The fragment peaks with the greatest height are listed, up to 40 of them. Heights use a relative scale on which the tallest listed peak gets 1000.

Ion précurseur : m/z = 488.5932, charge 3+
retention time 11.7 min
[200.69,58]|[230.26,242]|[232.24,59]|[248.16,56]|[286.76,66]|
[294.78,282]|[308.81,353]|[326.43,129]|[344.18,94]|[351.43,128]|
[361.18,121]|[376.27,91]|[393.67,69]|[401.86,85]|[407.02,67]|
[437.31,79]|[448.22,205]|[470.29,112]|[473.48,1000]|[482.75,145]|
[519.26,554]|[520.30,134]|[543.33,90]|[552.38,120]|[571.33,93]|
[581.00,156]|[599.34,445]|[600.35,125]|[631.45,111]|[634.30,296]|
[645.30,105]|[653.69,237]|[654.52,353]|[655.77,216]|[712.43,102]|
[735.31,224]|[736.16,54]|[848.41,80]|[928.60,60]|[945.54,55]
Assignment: (tmt)-RTELTDASGER
Confidence: high
Protein's organism: Mus musculus | Residues whose order the peaks leave open: R1-E3
Annotation: 361.18 (y3); 448.22 (y4); 519.26 (y5); 634.30 (y6); 735.31 (y7); 848.41 (y8); 308.81 (b3++); 945.54 (b6); 473.48 (b6++); 552.38 (b8++); 581.00 (b9++); 645.30 (b10++); 344.18 (y3-NH3); 470.29 (b2-NH3); 599.34 (b3-NH3); 712.43 (b4-NH3); 928.60 (b6-NH3); 543.33 (b8-H2O++); 482.75 (p-H2O+++); 520.30 (y5 isotope); 600.35 (b3-NH3 isotope); 736.16 (y7 isotope)

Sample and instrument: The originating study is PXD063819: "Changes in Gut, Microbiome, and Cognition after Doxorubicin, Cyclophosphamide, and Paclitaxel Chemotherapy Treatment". Biological source: Mus musculus. Protein cleavage by trypsin. The data come from Orbitrap Eclipse. Fragment m/z values are accurate only to about 0.5.